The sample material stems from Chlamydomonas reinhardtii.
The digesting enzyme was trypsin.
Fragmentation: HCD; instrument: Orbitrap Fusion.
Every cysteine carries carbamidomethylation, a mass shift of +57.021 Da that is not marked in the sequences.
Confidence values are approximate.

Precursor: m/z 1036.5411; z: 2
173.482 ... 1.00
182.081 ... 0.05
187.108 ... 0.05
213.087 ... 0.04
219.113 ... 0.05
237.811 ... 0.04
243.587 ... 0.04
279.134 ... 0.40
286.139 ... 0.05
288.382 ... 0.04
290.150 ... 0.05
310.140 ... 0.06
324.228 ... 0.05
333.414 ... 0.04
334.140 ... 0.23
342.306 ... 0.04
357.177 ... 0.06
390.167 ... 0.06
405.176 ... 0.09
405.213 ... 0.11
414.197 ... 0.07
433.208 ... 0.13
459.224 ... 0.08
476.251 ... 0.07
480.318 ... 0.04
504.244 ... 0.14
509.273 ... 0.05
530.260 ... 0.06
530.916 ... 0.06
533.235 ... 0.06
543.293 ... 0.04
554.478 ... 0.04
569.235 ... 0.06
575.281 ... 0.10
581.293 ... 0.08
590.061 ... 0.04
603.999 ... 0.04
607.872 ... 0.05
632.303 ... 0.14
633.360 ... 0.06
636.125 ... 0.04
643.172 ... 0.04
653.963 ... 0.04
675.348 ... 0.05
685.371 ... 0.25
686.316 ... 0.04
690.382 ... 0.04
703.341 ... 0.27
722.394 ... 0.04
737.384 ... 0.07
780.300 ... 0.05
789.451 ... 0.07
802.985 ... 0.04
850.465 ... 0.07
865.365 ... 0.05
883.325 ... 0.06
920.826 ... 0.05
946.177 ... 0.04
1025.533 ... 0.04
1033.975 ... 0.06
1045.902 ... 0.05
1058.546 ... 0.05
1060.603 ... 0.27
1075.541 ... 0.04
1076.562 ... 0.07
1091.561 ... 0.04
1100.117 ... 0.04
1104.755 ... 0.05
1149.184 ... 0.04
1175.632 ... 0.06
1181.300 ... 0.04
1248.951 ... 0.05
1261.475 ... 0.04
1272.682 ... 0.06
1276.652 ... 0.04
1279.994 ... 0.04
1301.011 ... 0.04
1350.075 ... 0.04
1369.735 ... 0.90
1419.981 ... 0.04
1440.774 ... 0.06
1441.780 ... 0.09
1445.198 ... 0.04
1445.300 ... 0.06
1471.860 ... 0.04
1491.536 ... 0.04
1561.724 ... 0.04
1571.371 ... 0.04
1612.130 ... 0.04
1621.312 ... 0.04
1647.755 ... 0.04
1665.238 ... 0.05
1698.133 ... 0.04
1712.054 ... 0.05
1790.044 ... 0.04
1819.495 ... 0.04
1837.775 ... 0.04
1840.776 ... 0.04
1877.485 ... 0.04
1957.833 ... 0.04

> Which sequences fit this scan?
FADVAQAPPDPILGVSEAFK (99%)

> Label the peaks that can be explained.
219.113 [b2+], 286.139 [int ADV], 310.140 [int PPD], 324.228 [int PIL], 334.140 [b3+], 357.177 [int ADVA], 405.213 [a4+], 414.197 [int DVAQ], 433.208 [b4+], 476.251 [y4-H2O+], 480.318 [int PILGV], 504.244 [b5+], 581.293 [y5+], 632.303 [b6+], 633.360 [int PPDPIL], 675.348 [a7+], 685.371 [y13++], 686.316 [b7-NH3+], 703.341 [b7+], 737.384 [y7+], 850.465 [y8+], 1060.603 [y10+], 1175.632 [y11+], 1272.682 [y12+], 1369.735 [y13+], 1440.774 [y14+], 1441.780 [y14+ 13C]